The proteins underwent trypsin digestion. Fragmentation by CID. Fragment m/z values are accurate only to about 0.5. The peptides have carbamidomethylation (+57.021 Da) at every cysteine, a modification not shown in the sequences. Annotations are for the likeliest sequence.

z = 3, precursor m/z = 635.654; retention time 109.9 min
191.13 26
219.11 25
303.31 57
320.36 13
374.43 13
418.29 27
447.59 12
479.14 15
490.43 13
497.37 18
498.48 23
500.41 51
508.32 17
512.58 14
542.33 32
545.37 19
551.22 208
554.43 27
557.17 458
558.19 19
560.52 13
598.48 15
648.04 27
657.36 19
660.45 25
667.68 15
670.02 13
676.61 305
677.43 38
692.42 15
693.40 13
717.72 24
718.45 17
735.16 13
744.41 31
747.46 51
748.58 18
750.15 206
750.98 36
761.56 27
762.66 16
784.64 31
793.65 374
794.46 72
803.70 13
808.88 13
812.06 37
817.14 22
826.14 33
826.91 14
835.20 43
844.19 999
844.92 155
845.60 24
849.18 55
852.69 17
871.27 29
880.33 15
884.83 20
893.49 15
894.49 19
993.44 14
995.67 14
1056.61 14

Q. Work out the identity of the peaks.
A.
191.13	a2
219.11	b2
303.31	y2
418.29	y3
498.48	y8 2+
554.43	b5
557.17	y15-H2O 3+
648.04	y11 2+
660.45	y5
676.61	y12 2+
744.41	b14 2+
747.46	y6
748.58	y6 isotope
750.15	y13 2+
784.64	y14-H2O 2+
793.65	y14 2+
844.19	y15 2+

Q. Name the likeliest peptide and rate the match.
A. AFTSM[+15.9949]GVSLTFSELDRK
Conf.: firm, 99%
Lower-ranked matches: n/a

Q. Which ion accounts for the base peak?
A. The peak at m/z 844.19 is assigned to y15 2+, which represents the last 15 residues (TSMGVSLTFSELDRK), charge 2+.

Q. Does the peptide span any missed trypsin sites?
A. Uncut after R16; total 1.

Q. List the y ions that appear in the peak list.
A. y2, y3, y5, y6, y8, y11, y12, y13, y14 and y15.